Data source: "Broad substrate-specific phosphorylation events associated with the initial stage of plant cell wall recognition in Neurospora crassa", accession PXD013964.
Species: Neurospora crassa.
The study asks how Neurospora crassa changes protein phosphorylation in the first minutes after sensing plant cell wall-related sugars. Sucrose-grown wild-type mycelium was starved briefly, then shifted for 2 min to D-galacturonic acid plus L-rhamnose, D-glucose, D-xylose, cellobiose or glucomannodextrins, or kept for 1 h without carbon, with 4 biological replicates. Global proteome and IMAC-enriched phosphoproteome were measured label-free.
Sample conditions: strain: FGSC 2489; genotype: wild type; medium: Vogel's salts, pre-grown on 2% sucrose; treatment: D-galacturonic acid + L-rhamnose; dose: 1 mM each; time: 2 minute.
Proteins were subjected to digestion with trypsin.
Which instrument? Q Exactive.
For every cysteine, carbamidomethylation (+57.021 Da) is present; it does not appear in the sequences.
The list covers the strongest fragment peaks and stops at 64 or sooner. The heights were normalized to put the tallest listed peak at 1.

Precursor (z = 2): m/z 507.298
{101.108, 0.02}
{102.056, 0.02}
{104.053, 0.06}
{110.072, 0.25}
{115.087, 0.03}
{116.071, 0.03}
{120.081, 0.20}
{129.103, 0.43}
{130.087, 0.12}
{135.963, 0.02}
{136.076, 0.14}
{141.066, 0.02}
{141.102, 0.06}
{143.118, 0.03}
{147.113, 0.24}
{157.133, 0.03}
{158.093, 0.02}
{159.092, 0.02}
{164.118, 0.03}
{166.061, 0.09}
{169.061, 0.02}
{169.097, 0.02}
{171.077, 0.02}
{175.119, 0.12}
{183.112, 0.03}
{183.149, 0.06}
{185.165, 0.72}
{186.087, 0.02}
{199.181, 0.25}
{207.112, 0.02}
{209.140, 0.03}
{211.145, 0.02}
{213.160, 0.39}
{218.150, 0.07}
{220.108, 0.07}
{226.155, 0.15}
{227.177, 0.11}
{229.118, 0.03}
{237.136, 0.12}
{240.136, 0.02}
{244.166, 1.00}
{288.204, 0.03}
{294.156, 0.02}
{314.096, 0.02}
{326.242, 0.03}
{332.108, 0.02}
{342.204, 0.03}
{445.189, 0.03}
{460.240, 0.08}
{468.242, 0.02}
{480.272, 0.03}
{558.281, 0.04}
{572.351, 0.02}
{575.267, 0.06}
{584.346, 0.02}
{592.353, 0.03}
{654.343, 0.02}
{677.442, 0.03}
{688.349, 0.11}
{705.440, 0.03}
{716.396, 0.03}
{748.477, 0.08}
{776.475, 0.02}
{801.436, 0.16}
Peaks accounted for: 101.108: immonium K, 129.103: y1-H2O, 130.087: y1-NH3, 147.113: y1, 185.165: a2, 199.181: int II-CO, 213.160: b2, 226.155: y2-H2O, 227.177: int II, 229.118: int ID, 244.166: y2, 314.096: int DTD-H2O, 326.242: b3, 332.108: int DTD, 342.204: int IID, 460.240: y4, 575.267: y5, 688.349: y6, 801.436: y7
Possible peptides: {"VIIIDTDPK": "confident"}
Modified residues: none | Formula: C46H80N10O15 | Backbone bonds with an ion: 6 of 8 | From protein: Mitochondrial import inner membrane translocase subunit tim50 (tim50, Q874C1) | Residues the ladder does not order: V1-I2, T6-D7